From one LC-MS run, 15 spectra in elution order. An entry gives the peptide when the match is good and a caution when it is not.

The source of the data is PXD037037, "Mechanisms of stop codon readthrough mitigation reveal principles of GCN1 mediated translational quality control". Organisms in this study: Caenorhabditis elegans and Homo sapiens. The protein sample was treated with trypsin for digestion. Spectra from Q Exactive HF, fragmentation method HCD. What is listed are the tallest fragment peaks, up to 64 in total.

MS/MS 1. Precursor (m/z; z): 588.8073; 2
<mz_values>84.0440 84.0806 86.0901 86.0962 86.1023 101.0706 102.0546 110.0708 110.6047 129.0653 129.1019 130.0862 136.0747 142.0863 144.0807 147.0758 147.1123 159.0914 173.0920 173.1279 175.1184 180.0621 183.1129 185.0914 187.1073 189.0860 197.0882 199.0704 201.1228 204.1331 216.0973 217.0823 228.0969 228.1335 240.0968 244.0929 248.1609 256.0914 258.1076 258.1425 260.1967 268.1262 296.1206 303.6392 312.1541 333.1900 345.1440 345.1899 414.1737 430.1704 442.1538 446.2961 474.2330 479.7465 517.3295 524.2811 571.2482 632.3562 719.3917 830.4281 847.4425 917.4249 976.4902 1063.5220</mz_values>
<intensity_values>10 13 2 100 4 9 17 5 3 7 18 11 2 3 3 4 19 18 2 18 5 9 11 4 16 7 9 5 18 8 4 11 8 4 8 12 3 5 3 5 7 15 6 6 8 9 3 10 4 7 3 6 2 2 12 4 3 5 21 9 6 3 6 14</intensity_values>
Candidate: ISEQSDAK[+58.0055]LK [likely, 75%]; alternatively another sequence or form [unlikely, 25%]
Identified fragments: y1 (147.1123), y2 (260.1967), y3 (446.2961), y4 (517.3295), y5 (632.3562), y6 (719.3917), y7 (847.4425), y8 (976.4902), y9 (1063.5220), b2 (201.1228), b8 (917.4249), y1-H2O (129.1019), y1-NH3 (130.0862), y7-NH3 (830.4281), y8-H2O++ (479.7465), b2-H2O (183.1129), b3-H2O (312.1541), a2 (173.1279), internal SE-CO (189.0860), internal SE-H2O (199.0704), internal QS (216.0973), internal SE (217.0823), internal EQ-H2O (240.0968), internal EQ (258.1076), internal AK[+58.0055] (258.1425), Imm-E-H2O (84.0440), Imm-K-NH3 (84.0806), Imm-L/I (86.0962), Imm-Q (101.0706), Imm-E (102.0546)

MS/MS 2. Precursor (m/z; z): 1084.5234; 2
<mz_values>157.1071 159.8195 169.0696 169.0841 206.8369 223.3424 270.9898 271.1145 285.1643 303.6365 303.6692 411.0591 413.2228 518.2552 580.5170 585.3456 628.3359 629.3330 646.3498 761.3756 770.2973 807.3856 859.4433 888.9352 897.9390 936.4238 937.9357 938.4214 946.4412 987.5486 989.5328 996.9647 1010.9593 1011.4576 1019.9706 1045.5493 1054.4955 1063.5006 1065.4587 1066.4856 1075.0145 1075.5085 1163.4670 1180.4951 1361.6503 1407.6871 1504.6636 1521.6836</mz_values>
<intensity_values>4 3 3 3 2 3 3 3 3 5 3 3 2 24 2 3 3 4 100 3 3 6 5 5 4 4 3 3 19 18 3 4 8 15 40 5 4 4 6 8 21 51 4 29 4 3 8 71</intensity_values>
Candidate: RQQHQEEEDILDVRDEK isolated at M+1 [confident, 99%]
Identified fragments: y5 (646.3498), y6 (761.3756), y8 (987.5486), b2 (285.1643), b3 (413.2228), b6 (807.3856), b7 (936.4238), b8 (1065.4587), b9 (1180.4951), b12 (1521.6836), b14++ (888.9352), b15++ (946.4412), b16++ (1010.9593), y5-H2O (628.3359), y5-NH3 (629.3330), y16-H2O++ (996.9647), b9-NH3 (1163.4670), b12-NH3 (1504.6636), b15-NH3++ (937.9357), prec-H2O++ (1075.0145), prec-NH3++ (1075.5085), b16++ isotope (1011.4576)

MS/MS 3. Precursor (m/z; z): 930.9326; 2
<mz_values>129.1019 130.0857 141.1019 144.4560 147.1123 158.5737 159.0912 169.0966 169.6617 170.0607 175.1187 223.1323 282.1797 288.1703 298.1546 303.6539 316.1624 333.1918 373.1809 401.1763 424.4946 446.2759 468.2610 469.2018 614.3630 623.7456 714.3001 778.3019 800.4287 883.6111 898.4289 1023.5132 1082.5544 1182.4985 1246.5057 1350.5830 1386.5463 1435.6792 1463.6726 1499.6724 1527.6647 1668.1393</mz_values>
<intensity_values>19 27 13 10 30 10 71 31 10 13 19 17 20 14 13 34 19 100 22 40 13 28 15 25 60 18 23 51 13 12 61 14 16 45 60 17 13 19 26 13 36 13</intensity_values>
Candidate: REDM[+15.9949]TEPGGAGEPALWK isolated at M+1 [probable, 90%]
Identified fragments: y1 (147.1123), y2 (333.1918), y3 (446.2759), y5 (614.3630), y7 (800.4287), y11 (1082.5544), b3 (401.1763), b6 (778.3019), b12 (1246.5057), b12++ (623.7456), b15 (1527.6647), y1-H2O (129.1019), y1-NH3 (130.0857), y2-NH3 (316.1624), b6-CH4SO (714.3001), b12-CH4SO (1182.4985), b14-CH4SO (1350.5830), b15-CH4SO (1463.6726), a3 (373.1809), a15 (1499.6724), prec-CH4SO++ (898.4289), internal PA-CO (141.1019), internal PA (169.0966), internal PAL (282.1797), internal PALW (468.2610), internal PGGAGE (469.2018), Imm-W (159.0912)

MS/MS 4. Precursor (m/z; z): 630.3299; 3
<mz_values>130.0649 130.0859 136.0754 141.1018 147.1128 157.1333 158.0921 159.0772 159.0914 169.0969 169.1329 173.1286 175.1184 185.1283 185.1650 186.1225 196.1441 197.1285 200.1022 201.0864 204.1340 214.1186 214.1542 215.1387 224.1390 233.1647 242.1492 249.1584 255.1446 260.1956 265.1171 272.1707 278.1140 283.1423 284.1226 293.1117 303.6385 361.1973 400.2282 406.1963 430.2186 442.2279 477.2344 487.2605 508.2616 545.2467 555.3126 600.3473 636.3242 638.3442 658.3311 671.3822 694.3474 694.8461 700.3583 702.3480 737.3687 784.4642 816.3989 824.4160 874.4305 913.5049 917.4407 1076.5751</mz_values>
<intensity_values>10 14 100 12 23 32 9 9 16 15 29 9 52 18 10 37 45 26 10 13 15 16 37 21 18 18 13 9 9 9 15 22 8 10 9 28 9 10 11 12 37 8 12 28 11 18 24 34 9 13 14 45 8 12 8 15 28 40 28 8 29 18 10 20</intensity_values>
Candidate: QIFLGGVDK[+57.0215]HTQFWR [likely, 70%]; alternatively another sequence or form [unlikely, 30%]
Identified fragments: y1 (175.1184), y2 (361.1973), y3 (508.2616), y4 (636.3242), y5 (737.3687), y6 (874.4305), y11++ (694.3474), y13++ (824.4160), b2 (242.1492), y1-NH3 (158.0921), b2-H2O (224.1390), a2 (214.1542), Imm-W (159.0914), y11++ isotope (694.8461)

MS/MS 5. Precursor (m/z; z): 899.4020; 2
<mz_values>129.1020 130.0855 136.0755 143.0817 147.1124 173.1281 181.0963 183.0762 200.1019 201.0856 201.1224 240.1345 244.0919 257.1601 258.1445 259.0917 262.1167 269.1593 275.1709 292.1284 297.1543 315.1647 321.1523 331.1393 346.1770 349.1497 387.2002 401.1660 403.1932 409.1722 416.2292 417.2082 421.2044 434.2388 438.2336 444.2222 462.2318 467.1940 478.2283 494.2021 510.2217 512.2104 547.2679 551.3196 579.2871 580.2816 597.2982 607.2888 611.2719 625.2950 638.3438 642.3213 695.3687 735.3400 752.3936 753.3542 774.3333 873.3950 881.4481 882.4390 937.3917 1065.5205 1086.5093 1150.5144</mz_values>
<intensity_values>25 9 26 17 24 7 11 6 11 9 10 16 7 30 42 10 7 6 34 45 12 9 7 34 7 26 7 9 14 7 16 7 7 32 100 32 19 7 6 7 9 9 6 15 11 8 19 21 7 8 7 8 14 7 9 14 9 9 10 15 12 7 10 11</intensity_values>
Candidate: AAEEFVNVYYTTM[+15.9949]DK isolated at M+1 [confident, 99%]
Identified fragments: y1 (147.1124), y3 (409.1722), y4 (510.2217), y5 (611.2719), y6 (774.3333), y7 (937.3917), y9 (1150.5144), y10++ (625.2950), b2 (143.0817), b4 (401.1660), y1-H2O (129.1020), y1-NH3 (130.0855), y5-CH4SO (547.2679), y7-CH4SO (873.3950), y9-CH4SO (1086.5093), Imm-Y (136.0755)

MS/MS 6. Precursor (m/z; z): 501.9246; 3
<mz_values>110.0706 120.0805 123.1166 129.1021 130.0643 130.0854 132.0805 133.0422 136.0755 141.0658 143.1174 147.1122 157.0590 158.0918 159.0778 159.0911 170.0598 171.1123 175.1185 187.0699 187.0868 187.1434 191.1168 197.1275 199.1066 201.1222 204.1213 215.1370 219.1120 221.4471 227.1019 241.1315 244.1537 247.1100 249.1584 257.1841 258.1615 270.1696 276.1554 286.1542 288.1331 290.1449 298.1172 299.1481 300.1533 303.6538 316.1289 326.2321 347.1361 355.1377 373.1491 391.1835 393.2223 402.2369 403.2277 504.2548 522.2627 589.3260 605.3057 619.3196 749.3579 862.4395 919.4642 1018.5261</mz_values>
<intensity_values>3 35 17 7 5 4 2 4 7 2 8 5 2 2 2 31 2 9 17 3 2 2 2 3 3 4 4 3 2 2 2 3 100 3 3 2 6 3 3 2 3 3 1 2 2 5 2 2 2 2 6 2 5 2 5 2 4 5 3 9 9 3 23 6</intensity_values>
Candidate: LGEWVGLC[+57.0215]K[+58.0055]IDR [likely, 75%]; alternatively another sequence or form [unlikely, 25%]
Identified fragments: y1 (175.1185), y2 (290.1449), y3 (403.2277), y4 (589.3260), y5 (749.3579), y6 (862.4395), y7 (919.4642), y8 (1018.5261), b2 (171.1123), b3 (300.1533), y1-NH3 (158.0918), a2 (143.1174), internal GEW-H2O (355.1377), internal GEW (373.1491), Imm-C(cam) (133.0422), Imm-W (159.0911)

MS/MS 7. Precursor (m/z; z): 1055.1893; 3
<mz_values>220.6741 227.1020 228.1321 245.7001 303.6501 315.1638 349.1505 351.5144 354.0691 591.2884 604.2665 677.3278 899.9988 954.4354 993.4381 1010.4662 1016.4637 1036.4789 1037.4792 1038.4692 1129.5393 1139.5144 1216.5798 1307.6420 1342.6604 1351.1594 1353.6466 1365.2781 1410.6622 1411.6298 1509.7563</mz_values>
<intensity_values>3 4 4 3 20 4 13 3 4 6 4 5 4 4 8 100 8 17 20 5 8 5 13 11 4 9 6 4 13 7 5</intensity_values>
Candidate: FSNISPENHISLTNVVGHSLGC[+57.0215]TWHSLR isolated at M+1 [probable, 90%]
Identified fragments: y8 (1016.4637), y9 (1129.5393), y10 (1216.5798), y11 (1353.6466), y11++ (677.3278), y12 (1410.6622), y13 (1509.7563), y23++ (1307.6420), y24++ (1351.1594), b3 (349.1505), y24-NH3++ (1342.6604), internal SNI (315.1638), internal PENHI (591.2884)

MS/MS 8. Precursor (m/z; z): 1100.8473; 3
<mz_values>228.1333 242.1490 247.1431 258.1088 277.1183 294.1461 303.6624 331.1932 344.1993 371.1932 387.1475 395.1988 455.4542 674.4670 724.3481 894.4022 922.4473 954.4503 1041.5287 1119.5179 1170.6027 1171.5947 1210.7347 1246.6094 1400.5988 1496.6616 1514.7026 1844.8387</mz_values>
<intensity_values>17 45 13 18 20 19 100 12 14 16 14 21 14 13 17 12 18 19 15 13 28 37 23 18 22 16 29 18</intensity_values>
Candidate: LQEEFEATLGASDPNSLADDIDKDTDITM[+15.9949]K isolated at M+2 [probable, 90%]
Identified fragments: y2 (294.1461), y3 (395.1988), y6 (724.3481), y13 (1496.6616), y17++ (954.4503), y21++ (1119.5179), b2 (242.1490), b3 (371.1932), y2-NH3 (277.1183), y11-CH4SO (1246.6094), y17-CH4SO++ (922.4473), internal QEE (387.1475)

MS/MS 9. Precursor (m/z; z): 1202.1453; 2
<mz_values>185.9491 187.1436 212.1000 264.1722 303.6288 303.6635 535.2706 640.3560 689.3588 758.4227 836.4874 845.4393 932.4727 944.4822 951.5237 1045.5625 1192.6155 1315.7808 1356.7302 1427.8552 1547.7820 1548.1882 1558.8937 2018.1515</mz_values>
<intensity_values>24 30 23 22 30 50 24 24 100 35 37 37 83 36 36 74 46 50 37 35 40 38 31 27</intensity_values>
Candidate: unassigned

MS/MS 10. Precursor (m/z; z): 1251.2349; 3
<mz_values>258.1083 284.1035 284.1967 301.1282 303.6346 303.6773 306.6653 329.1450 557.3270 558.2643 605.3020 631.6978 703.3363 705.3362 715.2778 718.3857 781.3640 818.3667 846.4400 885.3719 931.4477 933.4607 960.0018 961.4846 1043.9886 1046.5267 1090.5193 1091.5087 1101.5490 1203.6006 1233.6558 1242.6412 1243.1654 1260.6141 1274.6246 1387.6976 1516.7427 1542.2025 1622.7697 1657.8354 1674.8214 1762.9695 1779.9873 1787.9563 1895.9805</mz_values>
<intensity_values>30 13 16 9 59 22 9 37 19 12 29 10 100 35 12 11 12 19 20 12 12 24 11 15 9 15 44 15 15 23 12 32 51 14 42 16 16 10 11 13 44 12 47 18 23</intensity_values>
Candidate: DAAAIC[+57.0215]Q[+0.9840]PSAGVHIVMPGYYSPESM[+15.9949]GLLDPATSDGR isolated at M+1 [possible, 55%]; alternatively DAAAIC[+57.0215]QPSAGVHIVMPGYYSPESM[+15.9949]GLLDPATSDGR isolated at M+2 [unlikely, 5%]; alternatively another sequence or form [possible, 40%]
Either deamidation, or the instrument picked a heavier isotope.
Identified fragments (first sequence): y7 (703.3363), y8 (818.3667), y9 (931.4477), y11 (1101.5490), y15++ (781.3640), b3 (258.1083), b4 (329.1450), b16 (1622.7697), internal GLL (284.1967)

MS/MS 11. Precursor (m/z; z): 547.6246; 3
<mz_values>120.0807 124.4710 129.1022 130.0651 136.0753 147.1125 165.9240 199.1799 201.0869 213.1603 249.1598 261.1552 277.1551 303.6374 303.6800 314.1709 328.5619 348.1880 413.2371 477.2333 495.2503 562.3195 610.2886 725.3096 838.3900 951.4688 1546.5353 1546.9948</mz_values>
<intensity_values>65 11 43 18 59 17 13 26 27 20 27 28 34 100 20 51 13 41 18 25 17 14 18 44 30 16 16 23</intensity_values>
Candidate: YLAEIVLIDDFSNK isolated at M+1 [confident, 99%]
Identified fragments: y1 (147.1125), y2 (261.1552), y4 (495.2503), y5 (610.2886), y6 (725.3096), y7 (838.3900), y8 (951.4688), b2 (277.1551), b3 (348.1880), b4 (477.2333), y1-H2O (129.1022), a2 (249.1598), internal AE (201.0869), internal IV (213.1603), internal LAE (314.1709), internal AEIV (413.2371), Imm-F (120.0807), Imm-Y (136.0753)

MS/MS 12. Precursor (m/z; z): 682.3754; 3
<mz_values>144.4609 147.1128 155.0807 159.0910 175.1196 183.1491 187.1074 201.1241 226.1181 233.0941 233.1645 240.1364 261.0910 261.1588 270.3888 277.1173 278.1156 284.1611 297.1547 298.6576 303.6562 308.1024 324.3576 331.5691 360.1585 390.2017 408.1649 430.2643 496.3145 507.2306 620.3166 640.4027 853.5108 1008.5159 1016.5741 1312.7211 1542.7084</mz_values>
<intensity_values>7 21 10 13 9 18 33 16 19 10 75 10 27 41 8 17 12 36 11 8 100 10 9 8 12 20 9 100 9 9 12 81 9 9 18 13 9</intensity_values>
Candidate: LFEMVLGPAAYNVPLPK[+58.0055]K [likely, 70%]; alternatively another sequence or form [unlikely, 30%]
Identified fragments: y1 (147.1128), y3 (430.2643), y5 (640.4027), y7 (853.5108), y8 (1016.5741), y12 (1312.7211), b2 (261.1588), b3 (390.2017), a2 (233.1645), internal GP (155.0807), internal GPA (226.1181), internal EM-CO (233.0941), internal EM (261.0910), internal FE (277.1173), internal PK[+58.0055] (284.1611), internal GPAA (297.1547), internal EMV (360.1585)

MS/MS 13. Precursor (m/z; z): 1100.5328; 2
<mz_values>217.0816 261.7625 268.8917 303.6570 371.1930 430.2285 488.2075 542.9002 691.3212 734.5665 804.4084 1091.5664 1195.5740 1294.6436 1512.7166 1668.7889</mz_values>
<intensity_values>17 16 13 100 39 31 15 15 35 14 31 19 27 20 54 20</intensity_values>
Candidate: SESGGLGVSMVEYVLSSSPADK isolated at M+1 [probable, 90%]
Identified fragments: y4 (430.2285), y7 (691.3212), y8 (804.4084), y11 (1195.5740), y12 (1294.6436), y14 (1512.7166), y16 (1668.7889), b2 (217.0816)

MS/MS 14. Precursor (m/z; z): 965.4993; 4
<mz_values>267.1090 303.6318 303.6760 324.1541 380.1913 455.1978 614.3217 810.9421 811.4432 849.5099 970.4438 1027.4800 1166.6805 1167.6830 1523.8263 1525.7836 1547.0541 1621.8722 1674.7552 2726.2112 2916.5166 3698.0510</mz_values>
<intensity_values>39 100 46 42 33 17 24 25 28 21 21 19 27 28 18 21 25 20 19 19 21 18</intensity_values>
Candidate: EHILEDEKPESISDTTDLALPPEMPILIDFHALK isolated at M+2 [possible, 60%]; alternatively another sequence or form [possible, 40%]
Identified fragments: y10 (1166.6805), y13 (1523.8263), y14++ (810.9421), b2 (267.1090), b3 (380.1913), b17++ (970.4438), internal PPE (324.1541), internal PPEM (455.1978), y14++ isotope (811.4432), y10 isotope (1167.6830)

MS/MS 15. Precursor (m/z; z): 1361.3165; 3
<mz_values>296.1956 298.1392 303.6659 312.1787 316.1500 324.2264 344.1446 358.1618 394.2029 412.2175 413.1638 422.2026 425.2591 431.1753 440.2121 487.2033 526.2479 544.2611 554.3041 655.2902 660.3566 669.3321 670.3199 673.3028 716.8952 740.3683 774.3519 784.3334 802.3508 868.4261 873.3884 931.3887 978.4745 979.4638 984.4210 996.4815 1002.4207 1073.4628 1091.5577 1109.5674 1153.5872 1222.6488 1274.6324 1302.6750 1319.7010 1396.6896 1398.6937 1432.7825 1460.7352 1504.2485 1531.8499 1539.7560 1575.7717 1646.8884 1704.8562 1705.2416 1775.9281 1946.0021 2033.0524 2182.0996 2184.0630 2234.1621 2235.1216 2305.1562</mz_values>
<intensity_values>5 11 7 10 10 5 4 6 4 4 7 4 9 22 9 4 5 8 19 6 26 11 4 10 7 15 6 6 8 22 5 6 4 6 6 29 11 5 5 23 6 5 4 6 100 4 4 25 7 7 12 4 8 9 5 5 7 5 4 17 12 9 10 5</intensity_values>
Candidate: DSLDLEEEAASGASSALEAGGSSGLEDVLPLLQQADELHR isolated at M+2 [confident, 99%]
Identified fragments: y2 (312.1787), y3 (425.2591), y4 (554.3041), y5 (669.3321), y6 (740.3683), y7 (868.4261), y8 (996.4815), y9 (1109.5674), y10 (1222.6488), y11 (1319.7010), y11++ (660.3566), y12 (1432.7825), y12++ (716.8952), y13 (1531.8499), y14 (1646.8884), y15 (1775.9281), y17 (1946.0021), y18 (2033.0524), y21 (2234.1621), y22 (2305.1562), y27++ (1396.6896), y29++ (1460.7352), y30++ (1504.2485), y31++ (1539.7560), b3 (316.1500), b4 (431.1753), b5 (544.2611), b6 (673.3028), b7 (802.3508), b8 (931.3887), b9 (1002.4207), b10 (1073.4628), y8-H2O (978.4745), y8-NH3 (979.4638), y9-H2O (1091.5577), y11-NH3 (1302.6750), b3-H2O (298.1392), b4-H2O (413.1638), b5-H2O (526.2479), b6-H2O (655.2902), b7-H2O (784.3334), b9-H2O (984.4210), a7 (774.3519), internal LPL (324.2264), internal EDV (344.1446), internal DLE (358.1618), internal DLEE (487.2033)